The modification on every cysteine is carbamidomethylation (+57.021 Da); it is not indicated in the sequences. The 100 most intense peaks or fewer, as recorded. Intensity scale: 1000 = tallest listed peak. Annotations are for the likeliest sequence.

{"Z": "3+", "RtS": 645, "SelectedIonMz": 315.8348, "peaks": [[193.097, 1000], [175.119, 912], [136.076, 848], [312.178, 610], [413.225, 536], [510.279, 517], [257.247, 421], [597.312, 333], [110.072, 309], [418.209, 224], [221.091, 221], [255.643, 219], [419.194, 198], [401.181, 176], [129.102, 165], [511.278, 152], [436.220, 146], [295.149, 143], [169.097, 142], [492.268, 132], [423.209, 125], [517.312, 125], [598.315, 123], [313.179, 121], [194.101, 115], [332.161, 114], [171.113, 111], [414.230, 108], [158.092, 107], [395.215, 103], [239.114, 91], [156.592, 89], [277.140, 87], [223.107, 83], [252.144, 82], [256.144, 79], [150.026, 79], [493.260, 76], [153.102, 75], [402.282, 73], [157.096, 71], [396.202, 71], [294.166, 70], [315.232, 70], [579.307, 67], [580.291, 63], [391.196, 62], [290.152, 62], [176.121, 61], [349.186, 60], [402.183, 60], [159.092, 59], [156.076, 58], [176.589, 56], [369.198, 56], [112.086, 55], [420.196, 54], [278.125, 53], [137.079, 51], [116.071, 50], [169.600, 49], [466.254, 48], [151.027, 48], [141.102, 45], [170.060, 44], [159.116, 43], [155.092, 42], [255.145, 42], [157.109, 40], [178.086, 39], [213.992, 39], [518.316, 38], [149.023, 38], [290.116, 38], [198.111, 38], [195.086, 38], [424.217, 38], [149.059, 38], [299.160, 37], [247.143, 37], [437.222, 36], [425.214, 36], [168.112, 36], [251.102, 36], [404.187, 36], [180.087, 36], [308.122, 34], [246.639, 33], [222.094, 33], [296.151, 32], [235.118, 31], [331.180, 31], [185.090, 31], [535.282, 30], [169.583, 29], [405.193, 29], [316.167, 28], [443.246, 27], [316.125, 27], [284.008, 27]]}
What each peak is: y1 175.12, y2 312.18, y2 2+ 156.59, y3 413.23, y4 510.28, y4 2+ 255.64, y5 597.31, y5 2+ 299.16, b3 349.19, b4 436.22, y1-H2O 157.11, y1-NH3 158.09, y2-H2O 294.17, y2-NH3 295.15, y3-H2O 395.22, y3-NH3 396.20, y3-H2O 2+ 198.11, y4-H2O 492.27, y4-H2O 2+ 246.64, y5-H2O 2+ 290.15, b2-H2O 168.11, b2-NH3 169.10, b3-H2O 331.18, b3-NH3 332.16, b4-H2O 418.21, b4-NH3 419.19, internal SP-CO 157.10, internal SP 185.09, internal GY-CO 193.10, internal GY 221.09, internal YS-CO 223.11, internal TH 239.11, internal YS 251.10, internal GYS-H2O 290.12, internal GYS 308.12, imm H 110.07, imm R-NH3 112.09, imm Y 136.08, imm Y isotope 137.08, y1 isotope 176.12, internal GY-CO isotope 194.10, internal GY isotope 222.09, y4 2+ isotope 256.14, y2-NH3 isotope 296.15, y2 isotope 313.18, y3 isotope 414.23, b4-NH3 isotope 420.20, b4 isotope 437.22, y4 isotope 511.28, y5 isotope 598.32
Best candidate: KGYSPTHR 98%
PTMs: none; Chemical formula: C41H64N14O12; Calculated mass: 944.4828 Da; Precursor mass error: -0.3 ppm; Backbone bonds with an ion: 5 of 7; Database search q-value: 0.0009; Residues whose order the peaks leave open: K1-Y3

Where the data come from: Digestion was done with trypsin. The experiment used Orbitrap Fusion Lumos as its mass spectrometer.